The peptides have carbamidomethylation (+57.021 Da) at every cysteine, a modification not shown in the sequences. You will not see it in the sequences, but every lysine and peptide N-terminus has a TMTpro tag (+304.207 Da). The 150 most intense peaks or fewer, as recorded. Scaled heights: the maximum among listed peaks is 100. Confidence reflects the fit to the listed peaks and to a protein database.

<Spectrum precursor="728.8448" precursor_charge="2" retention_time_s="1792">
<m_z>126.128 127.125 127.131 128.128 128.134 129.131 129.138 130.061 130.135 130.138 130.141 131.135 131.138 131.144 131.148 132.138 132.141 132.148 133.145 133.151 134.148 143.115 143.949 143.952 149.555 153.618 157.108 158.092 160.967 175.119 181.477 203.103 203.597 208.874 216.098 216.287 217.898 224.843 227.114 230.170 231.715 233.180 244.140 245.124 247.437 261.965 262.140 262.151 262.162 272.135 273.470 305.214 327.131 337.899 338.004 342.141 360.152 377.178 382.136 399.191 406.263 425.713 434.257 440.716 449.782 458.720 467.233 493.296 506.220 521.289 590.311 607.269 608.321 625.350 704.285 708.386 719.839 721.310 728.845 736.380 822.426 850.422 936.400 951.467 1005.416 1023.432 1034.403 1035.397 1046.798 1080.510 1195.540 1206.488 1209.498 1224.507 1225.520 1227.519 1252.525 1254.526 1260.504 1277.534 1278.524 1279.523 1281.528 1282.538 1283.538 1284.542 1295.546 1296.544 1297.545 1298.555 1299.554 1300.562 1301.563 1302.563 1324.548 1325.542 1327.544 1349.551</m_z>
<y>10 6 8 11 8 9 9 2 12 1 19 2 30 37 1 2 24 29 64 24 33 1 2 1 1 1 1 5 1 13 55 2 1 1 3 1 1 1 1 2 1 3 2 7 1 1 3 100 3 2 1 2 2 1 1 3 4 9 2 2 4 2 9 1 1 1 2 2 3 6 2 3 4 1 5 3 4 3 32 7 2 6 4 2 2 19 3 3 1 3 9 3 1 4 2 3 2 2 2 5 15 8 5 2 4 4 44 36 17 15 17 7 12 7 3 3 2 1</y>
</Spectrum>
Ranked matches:
#1 ESSQNTEDSR	99%
Mods: only the fixed ones
Chemical formula: C50[13C]7H94N16[15N]2O26
Monoisotopic mass: 1455.6762 Da
Mass error: -0.8 ppm
Intensity explained: 64%
Backbone bonds with an ion: 9 of 9
Source protein: Replication factor C subunit 1 (Rfc1, P35601)
Location: 187-196
Observed mass: 1455.675 Da
Order not shown by the fragments: none
Peak identities: reporter ion (126.128), reporter ion (127.125), reporter ion (127.131), reporter ion (128.128), reporter ion (128.134), reporter ion (129.131), reporter ion (129.138), reporter ion (130.135), reporter ion (130.138), reporter ion (130.141), reporter ion (131.135), reporter ion (131.138), reporter ion (131.144), reporter ion (131.148), reporter ion (132.138), reporter ion (132.141), reporter ion (132.148), reporter ion (133.145), reporter ion (133.151), reporter ion (134.148), y1-H2O (157.108), y1-NH3 (158.092), y1 (175.119), internal SQ (216.098), y2-H2O (244.140), y2-NH3 (245.124), y2 (262.151), whole tag (305.214), y3-NH3 (360.152), y3 (377.178), a1 (406.263), b1 (434.257), a2 (493.296), y4 (506.220), b2 (521.289), b3-H2O (590.311), y5 (607.269), b3 (608.321), y6-NH3 (704.285), a4 (708.386), p-H2O²⁺ (719.839), y6 (721.310), p²⁺ (728.845), b4 (736.380), a5 (822.426), b5 (850.422), y8 (936.400), b6 (951.467), y9-H2O (1005.416), y9 (1023.432), b7 (1080.510), b8 (1195.540)

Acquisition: The study's record names Homo sapiens and Mus musculus. The proteins underwent trypsin digestion. Measured on Orbitrap Eclipse (HCD).